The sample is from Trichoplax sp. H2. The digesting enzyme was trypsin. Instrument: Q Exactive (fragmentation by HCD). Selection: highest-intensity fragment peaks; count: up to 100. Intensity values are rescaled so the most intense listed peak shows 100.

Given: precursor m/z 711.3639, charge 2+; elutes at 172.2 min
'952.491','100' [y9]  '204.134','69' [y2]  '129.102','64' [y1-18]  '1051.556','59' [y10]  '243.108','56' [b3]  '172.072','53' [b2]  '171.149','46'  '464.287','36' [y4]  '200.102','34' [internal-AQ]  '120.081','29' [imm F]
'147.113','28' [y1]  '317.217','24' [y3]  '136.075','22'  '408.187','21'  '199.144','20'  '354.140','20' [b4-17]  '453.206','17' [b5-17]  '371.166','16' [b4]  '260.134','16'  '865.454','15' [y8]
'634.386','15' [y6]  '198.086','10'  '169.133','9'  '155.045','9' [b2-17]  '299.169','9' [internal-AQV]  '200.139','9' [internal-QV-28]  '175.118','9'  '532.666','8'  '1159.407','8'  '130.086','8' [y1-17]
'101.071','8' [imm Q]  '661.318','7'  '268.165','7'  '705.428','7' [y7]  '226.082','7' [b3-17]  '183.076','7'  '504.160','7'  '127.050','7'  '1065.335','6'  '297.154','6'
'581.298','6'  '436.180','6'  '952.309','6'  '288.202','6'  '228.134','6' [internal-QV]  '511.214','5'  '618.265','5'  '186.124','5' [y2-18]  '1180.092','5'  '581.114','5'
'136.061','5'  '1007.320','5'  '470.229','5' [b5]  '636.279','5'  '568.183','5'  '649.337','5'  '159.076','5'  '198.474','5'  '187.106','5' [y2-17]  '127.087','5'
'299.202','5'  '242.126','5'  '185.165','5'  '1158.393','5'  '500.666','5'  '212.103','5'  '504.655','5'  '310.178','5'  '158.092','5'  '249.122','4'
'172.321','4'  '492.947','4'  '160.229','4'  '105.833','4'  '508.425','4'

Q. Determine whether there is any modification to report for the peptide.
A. Yes, carbamidomethylation on C7.

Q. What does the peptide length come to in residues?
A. Peptide length = 14 residues.

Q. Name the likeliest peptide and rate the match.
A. GNAQVSC(cam)AGLFIGK
Certainty: firm, 99%
Not ruled out: -

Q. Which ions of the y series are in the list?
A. y1, y2, y3, y4, y6, y7, y8, y9 and y10.

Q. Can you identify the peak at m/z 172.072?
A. The m/z 172.072 peak is b2, meaning the first 2 residues (GN), charge 1+.

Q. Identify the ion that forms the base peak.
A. m/z 952.491 represents y9, namely the last 9 residues (SCAGLFIGK), charge 1+.

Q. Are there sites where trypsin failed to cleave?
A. Zero.